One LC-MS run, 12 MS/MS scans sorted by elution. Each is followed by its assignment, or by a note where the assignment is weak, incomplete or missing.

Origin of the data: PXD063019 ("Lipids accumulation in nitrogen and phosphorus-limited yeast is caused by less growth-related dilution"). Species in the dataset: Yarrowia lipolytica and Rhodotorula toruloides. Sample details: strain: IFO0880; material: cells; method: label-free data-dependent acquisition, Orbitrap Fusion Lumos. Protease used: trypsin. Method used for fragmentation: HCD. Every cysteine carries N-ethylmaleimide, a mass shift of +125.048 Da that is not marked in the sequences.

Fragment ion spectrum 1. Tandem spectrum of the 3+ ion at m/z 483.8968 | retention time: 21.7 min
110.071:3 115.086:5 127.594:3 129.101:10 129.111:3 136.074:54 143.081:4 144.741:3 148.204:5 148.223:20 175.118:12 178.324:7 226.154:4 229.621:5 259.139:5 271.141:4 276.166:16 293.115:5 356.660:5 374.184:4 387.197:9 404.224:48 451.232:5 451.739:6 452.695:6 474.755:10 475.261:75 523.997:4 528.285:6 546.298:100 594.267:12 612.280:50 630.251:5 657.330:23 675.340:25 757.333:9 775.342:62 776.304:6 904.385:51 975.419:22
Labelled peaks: internal AA-CO 115.086 | Y immonium 136.074 | internal AA 143.081 | y1 175.118 | b2 226.154 | y4-NH3²⁺ 229.621 | y2-NH3 259.139 | internal AAQ 271.141 | y2 276.166 | y3-NH3 387.197 | y3 404.224 | b7²⁺ 452.695 | y4 475.261 | y5-H2O 528.285 | y5 546.298 | b5-H2O 594.267 | b5 612.280 | y6-H2O 657.330 | y6 675.340 | b6-H2O 757.333 | b6 775.342 | b7 904.385 | b8 975.419
Ranking:
- KPCGTYEAAQTR, 99%
Monoisotopic mass: 1448.6718 Da; Precursor mass error: -2.2 ppm; Matched intensity: 86%

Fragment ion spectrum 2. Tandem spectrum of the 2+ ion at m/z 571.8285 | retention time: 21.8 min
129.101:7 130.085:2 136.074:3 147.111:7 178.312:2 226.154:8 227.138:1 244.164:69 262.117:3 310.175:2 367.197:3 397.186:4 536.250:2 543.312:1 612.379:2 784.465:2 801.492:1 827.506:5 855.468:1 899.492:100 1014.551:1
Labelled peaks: y1-H2O 129.101 | y1-NH3 130.085 | y1 147.111 | y2-H2O 226.154 | y2-NH3 227.138 | y2 244.164 | b5 612.379 | b7 784.465 | y8-H2O 855.468 | b8 899.492
Ranking:
- LRTIQTADPK, 90%
Monoisotopic mass: 1141.6455 Da; Precursor mass error: -2.7 ppm; Matched intensity: 89%

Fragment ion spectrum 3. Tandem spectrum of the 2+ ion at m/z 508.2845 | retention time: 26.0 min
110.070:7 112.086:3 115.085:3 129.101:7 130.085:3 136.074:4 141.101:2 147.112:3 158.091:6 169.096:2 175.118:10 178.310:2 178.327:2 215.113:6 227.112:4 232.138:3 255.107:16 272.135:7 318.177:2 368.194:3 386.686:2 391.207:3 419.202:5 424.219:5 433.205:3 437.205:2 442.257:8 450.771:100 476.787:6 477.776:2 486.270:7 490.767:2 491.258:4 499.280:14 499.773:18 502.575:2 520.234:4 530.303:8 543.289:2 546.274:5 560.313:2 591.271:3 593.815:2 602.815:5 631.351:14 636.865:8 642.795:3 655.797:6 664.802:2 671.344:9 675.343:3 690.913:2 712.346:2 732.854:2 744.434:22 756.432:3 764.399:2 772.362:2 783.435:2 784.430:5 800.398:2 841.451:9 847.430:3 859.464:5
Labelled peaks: R-NH3 immonium 112.086 | y1-NH3 158.091 | y1 175.118 | y2-NH3 215.113 | y2 232.138 | b2-NH3 255.107 | b2 272.135 | b3-NH3 368.194 | y8-NH3²⁺ 442.257 | y8²⁺ 450.771 | b4 486.270 | p-H2O²⁺ 499.280 | p-NH3²⁺ 499.773 | y5 530.303 | b5 543.289 | y6 631.351 | b6 671.344 | y7 744.434 | a7 756.432 | b7 784.430 | b8 841.451
Ranking:
- DRLTGQLGR, 99%
Monoisotopic mass: 1014.5570 Da; Precursor mass error: -2.6 ppm; Matched intensity: 66%

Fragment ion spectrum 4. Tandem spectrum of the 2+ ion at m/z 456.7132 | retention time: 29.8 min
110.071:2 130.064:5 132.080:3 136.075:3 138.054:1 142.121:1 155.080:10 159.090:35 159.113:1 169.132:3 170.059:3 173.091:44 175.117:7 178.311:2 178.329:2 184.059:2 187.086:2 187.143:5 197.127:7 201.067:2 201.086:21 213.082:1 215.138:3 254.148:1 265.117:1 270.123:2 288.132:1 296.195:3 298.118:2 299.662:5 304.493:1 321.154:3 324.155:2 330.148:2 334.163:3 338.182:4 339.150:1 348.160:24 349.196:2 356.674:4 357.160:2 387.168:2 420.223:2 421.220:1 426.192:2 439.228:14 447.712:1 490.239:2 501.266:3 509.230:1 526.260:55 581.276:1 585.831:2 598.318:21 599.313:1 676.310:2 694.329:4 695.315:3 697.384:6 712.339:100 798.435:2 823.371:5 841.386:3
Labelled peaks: Y immonium 136.075 | W immonium 159.090 | a2 173.091 | y1 175.117 | b2 201.086 | internal TY 265.117 | y2-NH3 321.154 | y2 338.182 | y5-NH3²⁺ 348.160 | y5²⁺ 356.674 | b3 387.168 | y3-H2O 421.220 | y3 439.228 | p-H2O²⁺ 447.712 | y4-NH3 509.230 | y4 526.260 | y5-H2O 694.329 | y5-NH3 695.315 | y5 712.339 | y6-H2O 823.371 | y6 841.386
Ranking:
- AEWSTYR, 99%
Monoisotopic mass: 911.4137 Da; Precursor mass error: -2.1 ppm; Matched intensity: 73%

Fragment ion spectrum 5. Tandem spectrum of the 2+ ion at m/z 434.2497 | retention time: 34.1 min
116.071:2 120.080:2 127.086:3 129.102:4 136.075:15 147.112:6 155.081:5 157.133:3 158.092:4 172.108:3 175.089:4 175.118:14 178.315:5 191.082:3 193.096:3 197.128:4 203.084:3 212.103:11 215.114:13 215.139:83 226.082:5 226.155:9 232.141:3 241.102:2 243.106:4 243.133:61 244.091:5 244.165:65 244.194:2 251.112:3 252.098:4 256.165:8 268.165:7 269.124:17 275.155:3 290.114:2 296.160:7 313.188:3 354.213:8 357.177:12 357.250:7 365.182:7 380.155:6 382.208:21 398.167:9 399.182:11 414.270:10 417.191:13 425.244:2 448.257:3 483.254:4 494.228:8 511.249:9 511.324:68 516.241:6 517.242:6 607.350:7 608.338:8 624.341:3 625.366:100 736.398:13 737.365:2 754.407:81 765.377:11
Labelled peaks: internal PG-CO 127.086 | y1-H2O 129.102 | y1 147.112 | internal PG 155.081 | internal NP 212.103 | a2 215.139 | internal EN-H2O 226.082 | y2-H2O 226.155 | b2 243.133 | internal EN 244.091 | y2 244.165 | y5²⁺ 256.165 | internal PGL 268.165 | internal NPG 269.124 | y6²⁺ 313.188 | b3 357.177 | y3 357.250 | internal NPGL 382.208 | internal ENPG 398.167 | y4 414.270 | p-H2O²⁺ 425.244 | a5 483.254 | b5-NH3 494.228 | b5 511.249 | y5 511.324 | y6-NH3 608.338 | b6 624.341 | y6 625.366 | y7-H2O 736.398 | y7 754.407
Ranking:
- IENPGLPK, 60%
- LENPGLPK, 35%
The sequence fits with Ile and with Leu.

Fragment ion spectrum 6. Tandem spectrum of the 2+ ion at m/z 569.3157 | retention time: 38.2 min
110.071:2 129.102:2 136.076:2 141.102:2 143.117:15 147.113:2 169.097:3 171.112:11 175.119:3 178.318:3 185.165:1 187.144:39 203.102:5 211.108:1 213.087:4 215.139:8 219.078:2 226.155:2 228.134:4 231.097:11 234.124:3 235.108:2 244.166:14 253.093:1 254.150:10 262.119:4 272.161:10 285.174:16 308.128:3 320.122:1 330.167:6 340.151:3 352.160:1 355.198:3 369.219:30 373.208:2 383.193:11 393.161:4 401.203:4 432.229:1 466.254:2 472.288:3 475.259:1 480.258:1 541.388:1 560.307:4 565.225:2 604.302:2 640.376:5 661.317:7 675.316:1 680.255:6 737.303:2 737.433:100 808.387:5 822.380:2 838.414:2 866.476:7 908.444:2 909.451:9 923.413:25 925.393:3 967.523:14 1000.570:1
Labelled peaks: internal PA-CO 141.102 | a2 143.117 | internal PA 169.097 | b2 171.112 | y1 175.119 | internal TE-CO 203.102 | internal TE-H2O 213.087 | internal TE 231.097 | a3 244.166 | b3-H2O 254.150 | b3 272.161 | y5²⁺ 285.174 | y7²⁺ 369.219 | a4 373.208 | b4-H2O 383.193 | b4 401.203 | y4 472.288 | y9-H2O²⁺ 475.259 | p-H2O²⁺ 560.307 | y6 640.376 | y7 737.433 | y8 866.476 | y9 967.523
Ranking:
- AVTEPAPPLSR, 99%
Monoisotopic mass: 1136.6190 Da; Precursor mass error: -1.9 ppm; Matched intensity: 62%
Probably mixed in: TIDFGSSADPK, 2+, precursor 569.27. Ions: y1 147.113 | b2 215.139 | b3 330.167 | y7 661.317 | y8 808.387 | y9 923.413

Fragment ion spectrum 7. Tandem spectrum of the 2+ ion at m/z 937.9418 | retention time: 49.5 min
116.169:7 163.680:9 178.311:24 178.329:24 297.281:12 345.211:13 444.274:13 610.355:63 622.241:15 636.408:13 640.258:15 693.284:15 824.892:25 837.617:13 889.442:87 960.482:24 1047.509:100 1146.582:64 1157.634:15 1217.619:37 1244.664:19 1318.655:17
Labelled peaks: b7-H2O 640.258 | y8 889.442 | y9 960.482 | y10 1047.509 | y11 1146.582 | y12 1217.619 | y13 1318.655
Ranking:
- ETGGPDTAVSAPQLESGMK, 90%
Monoisotopic mass: 1873.8728 Da; Precursor mass error: -2.0 ppm; Matched intensity: 55%

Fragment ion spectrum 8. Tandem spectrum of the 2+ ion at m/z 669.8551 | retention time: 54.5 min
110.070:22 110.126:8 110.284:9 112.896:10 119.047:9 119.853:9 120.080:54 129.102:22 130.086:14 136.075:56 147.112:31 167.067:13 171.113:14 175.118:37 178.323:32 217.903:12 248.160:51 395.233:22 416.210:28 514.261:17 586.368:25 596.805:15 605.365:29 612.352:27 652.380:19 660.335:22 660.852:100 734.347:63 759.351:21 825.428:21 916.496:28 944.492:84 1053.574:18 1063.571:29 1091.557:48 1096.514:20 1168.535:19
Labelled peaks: F immonium 120.080 | y1-H2O 129.102 | y1-NH3 130.086 | Y immonium 136.075 | y1 147.112 | y2 248.160 | y3 395.233 | b7²⁺ 416.210 | b4 514.261 | b10²⁺ 596.805 | y5 605.365 | p-H2O²⁺ 660.852 | b6 734.347 | a8 916.496 | b8 944.492 | y9 1053.574 | b9 1091.557
Ranking:
- ERLDGYPLFTK, 99%
Monoisotopic mass: 1337.6980 Da; Precursor mass error: -1.7 ppm; Matched intensity: 64%

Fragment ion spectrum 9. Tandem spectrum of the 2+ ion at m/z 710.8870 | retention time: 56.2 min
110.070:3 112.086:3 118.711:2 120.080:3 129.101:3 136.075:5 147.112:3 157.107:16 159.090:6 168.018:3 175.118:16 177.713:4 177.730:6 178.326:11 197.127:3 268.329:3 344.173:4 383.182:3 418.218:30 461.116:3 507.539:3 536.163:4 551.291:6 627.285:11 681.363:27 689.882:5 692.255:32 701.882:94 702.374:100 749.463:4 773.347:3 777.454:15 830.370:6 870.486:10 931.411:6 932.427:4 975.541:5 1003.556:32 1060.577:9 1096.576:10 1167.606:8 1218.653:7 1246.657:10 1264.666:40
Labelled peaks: R-NH3 immonium 112.086 | y1-H2O 157.107 | W immonium 159.090 | y1 175.118 | y2-NH3 344.173 | y3 418.218 | b5 551.291 | y5-NH3 627.285 | p-H2O²⁺ 701.882 | p-NH3²⁺ 702.374 | a7 749.463 | b7 777.454 | y7 870.486 | b9 1003.556 | b10 1060.577 | y9 1096.576 | y10 1167.606 | a11 1218.653 | b11 1246.657 | y11 1264.666
Ranking:
- RPAPELLPEGWR, 99%
Monoisotopic mass: 1419.7623 Da; Precursor mass error: -2.0 ppm; Matched intensity: 75%

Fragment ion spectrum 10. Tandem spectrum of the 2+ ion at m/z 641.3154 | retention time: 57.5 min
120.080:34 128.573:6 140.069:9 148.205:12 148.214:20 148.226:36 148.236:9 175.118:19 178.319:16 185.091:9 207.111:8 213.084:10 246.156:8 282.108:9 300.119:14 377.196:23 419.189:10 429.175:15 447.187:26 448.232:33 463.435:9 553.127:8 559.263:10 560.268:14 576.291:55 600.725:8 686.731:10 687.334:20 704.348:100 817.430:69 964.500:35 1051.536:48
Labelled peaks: F immonium 120.080 | y1 175.118 | b2-H2O 213.084 | y2 246.156 | b3-H2O 300.119 | y3 377.196 | b4-H2O 447.187 | y4 448.232 | y5-NH3 559.263 | b5-H2O 560.268 | y5 576.291 | y6 704.348 | y7 817.430 | y8 964.500 | y9 1051.536
Ranking:
- ETSFLQQAMAR, 99%
Monoisotopic mass: 1280.6183 Da; Precursor mass error: -1.6 ppm; Matched intensity: 70%

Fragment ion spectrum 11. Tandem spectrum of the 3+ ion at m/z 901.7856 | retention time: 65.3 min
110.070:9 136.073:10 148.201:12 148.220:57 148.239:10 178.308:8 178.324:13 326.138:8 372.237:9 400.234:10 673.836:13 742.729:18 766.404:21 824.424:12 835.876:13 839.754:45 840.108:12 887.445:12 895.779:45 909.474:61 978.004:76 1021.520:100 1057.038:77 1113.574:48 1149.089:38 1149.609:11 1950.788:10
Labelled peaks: H immonium 110.070 | Y immonium 136.073 | y3 400.234 | y12²⁺ 673.836 | y15²⁺ 824.424 | p-H2O³⁺ 895.779 | y17²⁺ 909.474 | y18²⁺ 978.004 | y19²⁺ 1021.520 | y20²⁺ 1057.038 | y21²⁺ 1113.574 | y22²⁺ 1149.089
Ranking:
- ADGYALASHGLTTVSSSVFGPREPQR, 90%
Monoisotopic mass: 2702.3412 Da; Precursor mass error: -2.3 ppm; Matched intensity: 66%

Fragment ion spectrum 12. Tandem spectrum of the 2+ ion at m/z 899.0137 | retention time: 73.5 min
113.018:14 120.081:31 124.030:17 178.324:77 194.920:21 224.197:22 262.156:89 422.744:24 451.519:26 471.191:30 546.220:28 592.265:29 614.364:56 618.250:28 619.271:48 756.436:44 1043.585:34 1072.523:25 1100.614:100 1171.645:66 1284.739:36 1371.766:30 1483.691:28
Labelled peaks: y6 614.364 | y8 756.436 | y11 1043.585 | y12 1100.614 | y13 1171.645 | y14 1284.739 | y15 1371.766
Ranking:
- AAAVLSLAGSSLAAPATVAR, 90%
Monoisotopic mass: 1796.0156 Da; Precursor mass error: -1.5 ppm; Matched intensity: 41%